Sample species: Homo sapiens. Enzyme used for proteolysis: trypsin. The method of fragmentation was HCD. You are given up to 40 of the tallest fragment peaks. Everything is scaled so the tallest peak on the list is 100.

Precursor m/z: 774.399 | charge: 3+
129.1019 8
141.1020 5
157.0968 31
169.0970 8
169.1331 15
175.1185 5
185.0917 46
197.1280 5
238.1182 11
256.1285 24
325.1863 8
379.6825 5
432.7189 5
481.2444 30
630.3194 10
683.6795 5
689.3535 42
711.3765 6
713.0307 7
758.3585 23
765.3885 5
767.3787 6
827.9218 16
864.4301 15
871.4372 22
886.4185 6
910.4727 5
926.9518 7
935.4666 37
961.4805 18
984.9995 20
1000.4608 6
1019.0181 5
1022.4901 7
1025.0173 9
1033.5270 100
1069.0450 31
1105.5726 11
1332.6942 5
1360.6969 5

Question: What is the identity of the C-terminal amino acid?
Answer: That is arginine (R).

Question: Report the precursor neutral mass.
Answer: The m/z less the proton mass (1.00728), all multiplied by 3, is 2320.175 Da.

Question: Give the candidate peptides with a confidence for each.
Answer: SPAPVQSPRPQSQPPHSSPSPR
Confidence: firm
Not ruled out: -

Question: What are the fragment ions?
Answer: PA-CO internal at 141.1020, a2 at 157.0968, PA internal at 169.0970, PV-CO internal at 169.1331, y1 at 175.1185, b2 at 185.0917, PV internal at 197.1280, b3-H2O at 238.1182, b3 at 256.1285, PVQ internal at 325.1863, y8++ at 432.7189, y9++ at 481.2444, y6 at 630.3194, y19+++ at 689.3535, y20+++ at 713.0307, y7 at 767.3787, y15++ at 827.9218, y8 at 864.4301, y16++ at 871.4372, y17-NH3++ at 926.9518, y17++ at 935.4666, y9 at 961.4805, y18++ at 984.9995, y19-NH3++ at 1025.0173, y19++ at 1033.5270, y20++ at 1069.0450, a13 at 1332.6942, b13 at 1360.6969